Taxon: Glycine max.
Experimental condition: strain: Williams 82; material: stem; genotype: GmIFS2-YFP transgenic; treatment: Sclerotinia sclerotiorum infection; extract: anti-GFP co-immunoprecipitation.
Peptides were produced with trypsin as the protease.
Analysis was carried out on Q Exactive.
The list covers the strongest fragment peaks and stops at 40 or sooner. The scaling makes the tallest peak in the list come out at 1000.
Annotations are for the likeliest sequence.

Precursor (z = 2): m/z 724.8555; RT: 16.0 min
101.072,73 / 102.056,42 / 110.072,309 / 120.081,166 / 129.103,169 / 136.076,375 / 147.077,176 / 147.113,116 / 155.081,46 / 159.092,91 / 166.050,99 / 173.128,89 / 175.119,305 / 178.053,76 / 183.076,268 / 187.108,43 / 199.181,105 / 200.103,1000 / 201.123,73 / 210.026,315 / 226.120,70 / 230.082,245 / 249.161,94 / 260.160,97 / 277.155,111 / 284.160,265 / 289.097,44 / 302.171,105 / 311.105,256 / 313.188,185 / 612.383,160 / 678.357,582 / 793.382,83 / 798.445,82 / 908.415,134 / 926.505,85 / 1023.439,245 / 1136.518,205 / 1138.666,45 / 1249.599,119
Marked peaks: 175.119: y(1) +R, 678.357: y(6), 793.382: y(7) +D, 908.415: y(8) +D, 1023.439: y(9) +D, 1136.518: y(10) +L, 1249.599: y(11) +L, 200.103: b(2) +AQ, 313.188: b(3) +L, 183.076: b(2)-NH3, 155.081: internal GP, 101.072: imm Q, 136.076: imm Y
Call: AQLLDDDGPSYVR
ID confidence: near certain, 99%
Mods: none; Molecular formula: C62H97N17O23; Theoretical neutral mass: 1447.6943 Da; Share of listed intensity explained: 51%; Bonds covered: 7 of 12; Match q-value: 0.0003; Order taken from the database: A1-Q2, G8-V12